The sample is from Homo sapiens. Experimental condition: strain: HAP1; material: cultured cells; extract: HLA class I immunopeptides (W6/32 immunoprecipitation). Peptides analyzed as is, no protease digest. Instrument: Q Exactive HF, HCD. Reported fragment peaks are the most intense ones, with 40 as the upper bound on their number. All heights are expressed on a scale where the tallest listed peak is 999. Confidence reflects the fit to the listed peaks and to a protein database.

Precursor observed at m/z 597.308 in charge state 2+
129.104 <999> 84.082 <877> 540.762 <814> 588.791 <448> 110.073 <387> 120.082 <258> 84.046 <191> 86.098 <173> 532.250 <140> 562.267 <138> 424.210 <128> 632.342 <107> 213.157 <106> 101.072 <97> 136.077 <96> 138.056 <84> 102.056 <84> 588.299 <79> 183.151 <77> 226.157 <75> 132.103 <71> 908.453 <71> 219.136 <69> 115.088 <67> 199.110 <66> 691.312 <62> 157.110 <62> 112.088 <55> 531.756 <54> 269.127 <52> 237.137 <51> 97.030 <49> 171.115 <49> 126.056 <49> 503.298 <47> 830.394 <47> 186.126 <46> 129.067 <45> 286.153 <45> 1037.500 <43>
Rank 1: REFEERQSL [confident]
Calculated mass: 1192.5836 Da
Explained intensity: 36%
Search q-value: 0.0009
From protein: U3 small nucleolar RNA-associated protein 14 homolog C (UTP14C, Q5TAP6)
Organism: Homo sapiens
Fragment annotation: 132.103 y1 +L; 219.136 y2 +S; 503.298 y4 +RQ; 632.342 y5 +E; 908.453 y7 +FE; 1037.500 y8 +E; 286.153 b2 +RE; 562.267 b4 +FE; 691.312 b5 +E; 424.210 b6++ +R; 531.756 b8++ +QS; 269.127 b2-NH3; 830.394 b6-NH3; 588.299 precursor-H2O++; 588.791 precursor-NH3++; 84.046 imm E-H2O; 86.098 imm L/I; 101.072 imm Q; 102.056 imm E; 112.088 imm R-NH3; 120.082 imm F